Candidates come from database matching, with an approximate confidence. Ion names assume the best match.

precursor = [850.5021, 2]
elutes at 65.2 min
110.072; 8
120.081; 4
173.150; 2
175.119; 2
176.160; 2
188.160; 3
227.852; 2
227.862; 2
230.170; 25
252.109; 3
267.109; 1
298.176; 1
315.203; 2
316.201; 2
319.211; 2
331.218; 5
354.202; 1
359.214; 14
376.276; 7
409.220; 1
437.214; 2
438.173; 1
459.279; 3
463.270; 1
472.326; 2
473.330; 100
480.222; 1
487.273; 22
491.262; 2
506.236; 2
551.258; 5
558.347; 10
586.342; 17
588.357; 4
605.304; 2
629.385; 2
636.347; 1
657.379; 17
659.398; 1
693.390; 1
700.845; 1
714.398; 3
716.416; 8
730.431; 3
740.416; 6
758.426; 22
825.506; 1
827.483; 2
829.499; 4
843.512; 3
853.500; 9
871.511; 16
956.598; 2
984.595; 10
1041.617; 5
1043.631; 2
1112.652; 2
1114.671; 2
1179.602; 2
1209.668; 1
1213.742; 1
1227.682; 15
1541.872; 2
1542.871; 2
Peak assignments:
376.28  y1
473.33  y2
588.36  y3
659.40  y4
716.42  y5
829.50  y6
1043.63  y8
1114.67  y9
1213.74  y10
359.21  b1
487.27  b2
586.34  b3
657.38  b4
758.43  b5
871.51  b6
984.60  b7
1041.62  b8
1112.65  b9
1227.68  b10
740.42  b5-H2O
853.50  b6-H2O
1209.67  b10-H2O
331.22  a1
459.28  a2
558.35  a3
629.39  a4
730.43  a5
843.51  a6
956.60  a7
230.17  whole tag
Assignment: [TMT6plex]-EQVATLIGADPK[TMT6plex] - firm
PTMs: a TMT 6/10/11-plex tag on the N-terminus and a TMT 6/10/11-plex tag on K12
Formula: C70[13C]8H132N16[15N]2O23
Error: -1.5 ppm
Backbone bonds with an ion: 11 of 11
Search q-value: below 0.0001
Taxon: Drosophila melanogaster
Order not shown by the fragments: none

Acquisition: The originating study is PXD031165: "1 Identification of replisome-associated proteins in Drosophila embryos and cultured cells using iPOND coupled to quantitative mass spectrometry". organism=Drosophila melanogaster. Proteolysis: trypsin. Fragmentation by HCD.